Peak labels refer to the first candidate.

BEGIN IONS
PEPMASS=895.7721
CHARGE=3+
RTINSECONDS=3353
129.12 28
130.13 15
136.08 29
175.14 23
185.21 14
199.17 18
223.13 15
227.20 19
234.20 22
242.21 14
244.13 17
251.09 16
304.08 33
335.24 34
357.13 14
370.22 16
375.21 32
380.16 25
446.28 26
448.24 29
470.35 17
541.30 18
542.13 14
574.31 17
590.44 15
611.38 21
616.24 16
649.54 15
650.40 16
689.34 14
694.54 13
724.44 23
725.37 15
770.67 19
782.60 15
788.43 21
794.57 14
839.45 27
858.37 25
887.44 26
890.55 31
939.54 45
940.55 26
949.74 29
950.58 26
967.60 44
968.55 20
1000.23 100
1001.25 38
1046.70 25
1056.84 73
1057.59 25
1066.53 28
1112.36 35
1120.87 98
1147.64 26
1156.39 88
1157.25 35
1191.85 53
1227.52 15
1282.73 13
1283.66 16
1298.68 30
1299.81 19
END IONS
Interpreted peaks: {"y1-18": 129.12, "Y immonium": 136.08, "y2": 234.20, "b3": 304.08, "y3": 335.24, "b4-18": 357.13, "b4": 375.21, "b5": 446.28, "y4": 448.24, "b6": 574.31, "y5": 611.38, "y6": 724.44, "b8": 788.43, "y7": 839.45, "y16^2": 949.74, "y8": 967.60, "y8 iso1": 968.55, "y17^2": 1000.23, "y18^2": 1056.84, "y9": 1066.53, "y19^2": 1120.87, "y20^2": 1156.39, "y21^2": 1191.85, "y11": 1282.73}
Peptide call: GDMAAQITTRQETTDVQDLYITSK
Assignment confidence: 99%
Modifications: none
Chemical formula: C112H185N31O43S
Calculated mass: 2684.2963 Da
Mass error: -0.7 ppm
Backbone bonds with an ion: 15 of 23
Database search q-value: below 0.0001
Protein: Microtubule-actin cross-linking factor 1, isoforms 1/2/3/4 (Macf1, Q9QXZ0)
Residues: 3100-3123
Species: Mus musculus
Neutral mass: 2684.294 Da
Order taken from the database: G1-M3, T9-T13, T14-D15, S23-K24

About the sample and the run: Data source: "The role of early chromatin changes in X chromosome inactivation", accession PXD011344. Organism: Mus musculus. Conditions of this sample: strain: TX1072 female embryonic stem cell line or derived clone; material: embryonic stem cell nuclear extract; extract: anti-FLAG immunoprecipitation, on-bead digest. The digesting enzyme was trypsin. Acquisition details: instrument Orbitrap Fusion, fragmentation HCD. The fragment scans are low resolution (about ±0.5 m/z).